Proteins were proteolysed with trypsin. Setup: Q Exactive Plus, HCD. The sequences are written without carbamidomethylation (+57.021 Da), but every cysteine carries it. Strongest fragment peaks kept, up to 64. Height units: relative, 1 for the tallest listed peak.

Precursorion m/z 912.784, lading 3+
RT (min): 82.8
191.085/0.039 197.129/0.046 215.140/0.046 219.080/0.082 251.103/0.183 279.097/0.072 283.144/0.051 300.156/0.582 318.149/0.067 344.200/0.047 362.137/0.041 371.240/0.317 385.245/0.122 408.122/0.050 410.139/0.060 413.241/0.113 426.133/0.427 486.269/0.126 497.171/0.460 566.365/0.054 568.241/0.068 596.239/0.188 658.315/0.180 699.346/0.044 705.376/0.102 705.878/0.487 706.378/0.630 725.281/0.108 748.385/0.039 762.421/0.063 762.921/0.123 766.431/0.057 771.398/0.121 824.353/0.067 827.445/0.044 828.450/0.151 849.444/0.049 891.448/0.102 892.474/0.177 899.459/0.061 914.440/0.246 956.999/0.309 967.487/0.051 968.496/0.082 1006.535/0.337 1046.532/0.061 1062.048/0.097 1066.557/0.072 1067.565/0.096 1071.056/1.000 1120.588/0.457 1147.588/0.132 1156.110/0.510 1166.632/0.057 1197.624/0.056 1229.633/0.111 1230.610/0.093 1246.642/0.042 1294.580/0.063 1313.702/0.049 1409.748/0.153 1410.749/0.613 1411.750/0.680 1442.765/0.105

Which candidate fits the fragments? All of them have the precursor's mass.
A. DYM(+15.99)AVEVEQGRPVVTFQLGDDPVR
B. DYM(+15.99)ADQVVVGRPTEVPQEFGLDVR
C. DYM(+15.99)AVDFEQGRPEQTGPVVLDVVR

Answer: A, DYM(+15.99)AVEVEQGRPVVTFQLGDDPVR. The counts of b and y ions that match are 24 for A, 7 for B and 8 for C.

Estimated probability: 0.99
Peak labels:
191.09: int M(+15.99)A-CO
197.13: int PV
219.08: int M(+15.99)A
251.10: a2
279.10: b2
318.15: int M(+15.99)AV
362.14: b3-CH4SO
371.24: y3
408.12: b3-H2O
426.13: b3
486.27: y4
497.17: b4
568.24: a5
596.24: b5
658.32: y6
725.28: b6
771.40: y7
824.35: b7
828.45: y15++
891.45: prec-CH4SO+++
892.47: y16++
899.46: y8
957.00: y17++
1006.54: y18++
1046.53: y9
1062.05: y19-H2O++
1071.06: y19++
1120.59: y20++
1147.59: y10
1156.11: y21++
1197.62: y22-CH4SO++
1229.63: y22++
1246.64: y11
1294.58: b11
1442.77: y13
Probable second peptide in the scan: VAEIPFVVSDKVESFR, 2+, precursor 911.49. Ions: b3 300.16, b4 413.24, y8 967.49, y9 1066.56, y12 1409.75